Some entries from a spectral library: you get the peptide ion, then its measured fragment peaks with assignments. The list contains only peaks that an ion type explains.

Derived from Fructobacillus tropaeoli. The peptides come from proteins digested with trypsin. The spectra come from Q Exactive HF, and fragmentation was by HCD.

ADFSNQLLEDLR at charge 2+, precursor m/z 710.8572
120.081 / 100 [Imm-F], 86.097 / 86 [Imm-L/I], 288.203 / 58 [y2+], 645.356 / 21 [y5+], 758.444 / 13 [y6+]
403.228 / 13 [y3+], 175.120 / 12 [y1+], 532.274 / 11 [y4+], 187.071 / 10 [b2+], 235.108 / 8 [FS internal]
159.076 / 7 [a2+], 101.071 / 6 [Imm-Q], 243.109 / 6 [NQ internal], 334.139 / 6 [b3+], 87.056 / 5 [Imm-N]
207.113 / 5 [FS-CO internal], 330.139 / 4 [SNQ internal], 60.045 / 4 [Imm-S], 102.056 / 4 [Imm-E], 421.168 / 4 [b4+]
Certainty: 99%